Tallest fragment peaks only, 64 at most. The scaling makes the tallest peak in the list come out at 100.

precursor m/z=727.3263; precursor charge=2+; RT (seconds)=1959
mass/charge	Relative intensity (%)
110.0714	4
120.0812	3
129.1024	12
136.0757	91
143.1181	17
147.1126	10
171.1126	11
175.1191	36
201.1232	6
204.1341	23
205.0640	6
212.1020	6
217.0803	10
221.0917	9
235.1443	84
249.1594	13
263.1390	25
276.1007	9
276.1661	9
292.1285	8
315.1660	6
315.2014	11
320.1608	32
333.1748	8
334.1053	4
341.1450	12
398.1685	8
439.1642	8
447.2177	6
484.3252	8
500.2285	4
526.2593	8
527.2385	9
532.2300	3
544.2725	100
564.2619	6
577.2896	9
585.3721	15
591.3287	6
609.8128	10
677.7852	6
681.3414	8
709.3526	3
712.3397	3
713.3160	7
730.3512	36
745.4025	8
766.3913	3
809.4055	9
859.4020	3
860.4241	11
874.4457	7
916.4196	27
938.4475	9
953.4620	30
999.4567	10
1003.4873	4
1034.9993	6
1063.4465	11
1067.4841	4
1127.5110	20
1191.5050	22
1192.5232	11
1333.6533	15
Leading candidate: VYGAM(ox)GEWPNEGK [high]
PTMs: oxidation on M5
Molecular formula: C64H92N16O21S
Calculated mass: 1452.6344 Da
Error: +2.5 ppm
Share of listed intensity explained: 68%
Bonds covered: 12 of 12
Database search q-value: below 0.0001
Source protein: Sugar-phosphate dehydrogenase (FRAAL4438, Q0RHE9)
Residues: 94-106
Matched peaks: y5 = 544.2725, immonium Y = 136.0757, a2 = 235.1443, y6 = 730.3512, b3 = 320.1608, y8 = 916.4196, b2 = 263.1390, y2 = 204.1341, y11 = 1191.5050, y11-CH4SO = 1127.5110, internal PNE = 341.1450, y1-H2O = 129.1024, y9 = 1063.4465, y1 = 147.1126, y9-CH4SO = 999.4567, internal GAM(ox) = 276.1007, y5-NH3 = 527.2385, internal YG = 221.0917, internal YGA = 292.1285, y3 = 333.1748, y5-H2O = 526.2593, internal YGAM(ox) = 439.1642, internal PNEG = 398.1685, y6-NH3 = 713.3160, internal PN = 212.1020, y4 = 447.2177, internal M(ox)G = 205.0640, y3-H2O = 315.1660, y12++ = 677.7852, y9-CH4SO++ = 500.2285, internal M(ox)GE = 334.1053, y9++ = 532.2300, y6-H2O = 712.3397, y7 = 859.4020

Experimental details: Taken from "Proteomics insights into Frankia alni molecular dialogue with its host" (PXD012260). Species: Frankia alni ACN14a. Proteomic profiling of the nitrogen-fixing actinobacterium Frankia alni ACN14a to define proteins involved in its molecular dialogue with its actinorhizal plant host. The sample: strain: ACN14a. Proteins were subjected to digestion with trypsin. Data were collected on Q Exactive.